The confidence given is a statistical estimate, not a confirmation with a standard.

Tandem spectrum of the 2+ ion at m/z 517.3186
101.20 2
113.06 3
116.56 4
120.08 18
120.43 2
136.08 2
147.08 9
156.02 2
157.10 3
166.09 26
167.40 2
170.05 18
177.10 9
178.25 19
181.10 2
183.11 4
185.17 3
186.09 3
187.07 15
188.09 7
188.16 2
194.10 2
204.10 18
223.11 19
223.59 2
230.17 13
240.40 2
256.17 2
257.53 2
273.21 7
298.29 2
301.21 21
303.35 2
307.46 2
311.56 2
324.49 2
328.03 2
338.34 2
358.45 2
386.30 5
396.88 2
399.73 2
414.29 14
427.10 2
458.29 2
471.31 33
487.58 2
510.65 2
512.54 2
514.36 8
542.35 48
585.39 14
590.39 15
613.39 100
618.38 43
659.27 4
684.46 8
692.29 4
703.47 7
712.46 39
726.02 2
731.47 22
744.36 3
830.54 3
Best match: (tmt)-AIGFLVGQ - 99%
Modified residues: a TMT 6/10/11-plex tag on the N-terminus
Calculated monoisotopic mass: 1032.6171 Da
Share of listed intensity explained: 38%
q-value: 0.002
Taxon: Desulfitobacterium hafniense
Precursor neutral mass: 1032.623 Da
Assigned peaks:
mz,ion
618.38,b4
471.31,b3
731.47,b5
301.21,b1
204.10,y2
120.08,immonium F
590.39,a4
187.07,y2-NH3
414.29,b2
230.17,intact tag
147.08,y1
273.21,a1
703.47,a5
386.30,a2
830.54,b6
186.09,y2-H2O

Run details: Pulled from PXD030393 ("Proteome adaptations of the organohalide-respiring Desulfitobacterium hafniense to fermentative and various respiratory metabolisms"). Material from Desulfitobacterium hafniense DCB-2 was analysed. Experimental condition: strain: DCB-2; material: cells; extract: OFF-Gel peptide fraction; fraction: 04. The sample was digested using trypsin. Peptides were fragmented with HCD and the spectra were recorded on Orbitrap Fusion Lumos.